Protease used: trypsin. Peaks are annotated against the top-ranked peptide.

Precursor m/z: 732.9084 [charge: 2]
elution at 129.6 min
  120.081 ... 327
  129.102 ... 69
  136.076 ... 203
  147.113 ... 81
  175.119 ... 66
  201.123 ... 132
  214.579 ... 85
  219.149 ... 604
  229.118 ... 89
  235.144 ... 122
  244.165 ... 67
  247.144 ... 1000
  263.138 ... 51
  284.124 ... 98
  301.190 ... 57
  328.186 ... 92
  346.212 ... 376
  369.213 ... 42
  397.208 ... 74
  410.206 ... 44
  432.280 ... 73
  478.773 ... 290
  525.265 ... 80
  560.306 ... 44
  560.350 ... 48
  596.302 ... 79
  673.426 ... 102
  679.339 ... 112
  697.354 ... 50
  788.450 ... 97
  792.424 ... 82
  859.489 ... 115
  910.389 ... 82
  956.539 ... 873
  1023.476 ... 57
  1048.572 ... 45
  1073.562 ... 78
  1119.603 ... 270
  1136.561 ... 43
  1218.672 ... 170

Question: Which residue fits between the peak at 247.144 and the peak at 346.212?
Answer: The match is valine (V): gap 99.068, residue mass 99.068.

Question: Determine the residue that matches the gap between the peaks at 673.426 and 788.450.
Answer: Gap of 115.024 observed, consistent with residue mass 115.027 for aspartate (D).

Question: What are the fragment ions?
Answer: 120.081 -> imm F, 129.102 -> y1-H2O, 136.076 -> imm Y, 147.113 -> y1, 201.123 -> int. DI-CO, 219.149 -> a2, 229.118 -> int. DI, 235.144 -> int. VY-CO, 247.144 -> b2, 263.138 -> int. VY, 284.124 -> int. PAD, 346.212 -> b3, 397.208 -> int. PADI, 432.280 -> y4, 478.773 -> y9++, 525.265 -> int. PADIQ, 560.306 -> y10++, 596.302 -> int. PADIQA, 673.426 -> y6, 788.450 -> y7, 859.489 -> y8, 956.539 -> y9, 1119.603 -> y10, 1218.672 -> y11

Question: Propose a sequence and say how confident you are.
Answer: {"FVVYPADIQATIK": 0.99}